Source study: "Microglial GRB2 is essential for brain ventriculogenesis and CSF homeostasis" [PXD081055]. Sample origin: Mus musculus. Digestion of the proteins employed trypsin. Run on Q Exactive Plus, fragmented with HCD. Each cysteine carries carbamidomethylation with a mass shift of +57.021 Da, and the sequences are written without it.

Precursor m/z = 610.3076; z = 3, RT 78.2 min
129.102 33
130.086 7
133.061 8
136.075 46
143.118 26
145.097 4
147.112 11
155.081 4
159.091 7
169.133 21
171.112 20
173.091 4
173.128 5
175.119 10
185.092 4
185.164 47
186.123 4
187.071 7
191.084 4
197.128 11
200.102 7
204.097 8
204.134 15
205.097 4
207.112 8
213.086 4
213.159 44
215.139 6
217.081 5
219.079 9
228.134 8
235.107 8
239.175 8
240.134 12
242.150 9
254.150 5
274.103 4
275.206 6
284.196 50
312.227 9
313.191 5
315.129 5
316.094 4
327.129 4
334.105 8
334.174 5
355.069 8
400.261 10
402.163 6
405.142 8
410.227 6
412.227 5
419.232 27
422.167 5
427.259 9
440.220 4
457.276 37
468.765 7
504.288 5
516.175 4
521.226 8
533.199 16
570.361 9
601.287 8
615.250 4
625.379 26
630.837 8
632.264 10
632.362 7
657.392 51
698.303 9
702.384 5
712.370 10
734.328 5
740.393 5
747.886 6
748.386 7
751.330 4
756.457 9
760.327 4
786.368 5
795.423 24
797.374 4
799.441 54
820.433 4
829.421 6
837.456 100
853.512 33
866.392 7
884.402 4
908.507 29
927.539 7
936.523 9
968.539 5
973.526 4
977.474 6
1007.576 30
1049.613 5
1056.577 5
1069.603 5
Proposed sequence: MSDAQVQTDPVSIGPVGK
Certainty: very high
Mods: none; Chemical formula: C77H129N21O28S; Backbone bonds with an ion: 14 of 17; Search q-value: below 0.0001; Protein: Breast carcinoma-amplified sequence 1 homolog (Bcas1, Q80YN3); Measured neutral mass: 1827.901 Da; Order not fixed by the main ion series: M1-S2, G14-V16
Annotated peaks: 147.112 y(1), 204.134 y(2), 457.276 y(5), 570.361 y(6), 657.392 y(7), 756.457 y(8), 853.512 y(9), 427.259 y(9)^2, 968.539 y(10), 219.079 b(2), 334.105 b(3), 405.142 b(4), 533.199 b(5), 632.264 b(6), 760.327 b(7), 129.102 y(1)-H2O, 130.086 y(1)-NH3, 186.123 y(2)-H2O, 316.094 b(3)-H2O, 516.175 b(5)-NH3, 191.084 a(2), 254.150 GPV internal, 274.103 SDA internal, 315.129 DAQ internal, 402.163 SDAQ internal
Likely interfering peptide: GIYAYGFEKPSAIQQR (3+), giving 171.112 b(2), 175.119 y(1), 334.174 b(3), 702.384 y(6), 799.441 y(7), 927.539 y(8), 1056.577 y(9)